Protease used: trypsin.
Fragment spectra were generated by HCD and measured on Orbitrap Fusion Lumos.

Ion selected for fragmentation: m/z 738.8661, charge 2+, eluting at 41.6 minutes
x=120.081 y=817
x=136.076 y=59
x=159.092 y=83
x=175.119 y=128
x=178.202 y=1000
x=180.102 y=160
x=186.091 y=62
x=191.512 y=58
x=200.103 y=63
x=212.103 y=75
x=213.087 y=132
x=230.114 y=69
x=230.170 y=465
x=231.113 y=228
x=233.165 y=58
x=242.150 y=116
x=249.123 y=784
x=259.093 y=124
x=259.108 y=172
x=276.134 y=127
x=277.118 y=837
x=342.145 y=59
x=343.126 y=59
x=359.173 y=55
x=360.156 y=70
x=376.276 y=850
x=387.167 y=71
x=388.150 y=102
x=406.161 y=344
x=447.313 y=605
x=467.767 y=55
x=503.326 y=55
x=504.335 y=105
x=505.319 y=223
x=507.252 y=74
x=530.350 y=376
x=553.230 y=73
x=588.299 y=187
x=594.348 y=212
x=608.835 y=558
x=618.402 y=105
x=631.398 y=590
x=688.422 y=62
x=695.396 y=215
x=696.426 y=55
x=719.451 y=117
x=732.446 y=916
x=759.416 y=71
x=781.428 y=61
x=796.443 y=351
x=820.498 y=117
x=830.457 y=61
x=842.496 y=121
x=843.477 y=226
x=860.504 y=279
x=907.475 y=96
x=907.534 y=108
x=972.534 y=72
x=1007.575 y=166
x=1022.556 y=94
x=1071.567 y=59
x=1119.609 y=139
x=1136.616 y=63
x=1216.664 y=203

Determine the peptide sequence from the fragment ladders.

Neutral mass 1475.718 Da (precursor m/z 738.8661, 2+).

y series, reading in from the C-terminus, initial value water plus a proton (19.018):
y1 376.276: +357.258 = K(+229.16)
y2 447.313: +71.037 = A
y3 594.348: +147.035 = M(+15.99)
y4 695.396: +101.048 = T
y5 796.443: +101.047 = T
y7 1071.567: +275.124 = a mass that would fit F + Q
What remains between the final y ion and the whole peptide (MH+)? 405.16 = residues left unassigned

b series, read from the N-terminus, starting from a proton (1.007):
b2 277.118: +276.111 = a mass that would fit E + F
b3 406.161: +129.043 = E
b4 553.230: +147.069 = F

The complement of y 796.443 lies 128.06 from b 553.230: Q

Sequence with mass gaps: (276.111 Da)EFQTTM[Oxidation]AK[TMT6plex].

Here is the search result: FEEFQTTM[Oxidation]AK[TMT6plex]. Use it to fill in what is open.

276.111 = FE (calculated 276.111)
Whole peptide: calculated 1475.717 Da, measured 1475.718.

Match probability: 99%
Explained peaks:
m/z 732.446: y5-CH4SO+
m/z 376.276: y1+
m/z 277.118: b2+
m/z 120.081: immonium F
m/z 249.123: a2+
m/z 447.313: y2+
m/z 631.398: y4-CH4SO+
m/z 230.170: cleaved tag
m/z 530.350: y3-CH4SO+
m/z 796.443: y5+
m/z 406.161: b3+
m/z 860.504: y6-CH4SO+
m/z 695.396: y4+
m/z 594.348: y3+
m/z 259.108: b2-H2O+
m/z 1007.575: y7-CH4SO+
m/z 388.150: b3-H2O+
m/z 907.475: y6-NH3+
m/z 553.230: b4+
m/z 1136.616: y8-CH4SO+
m/z 1071.567: y7+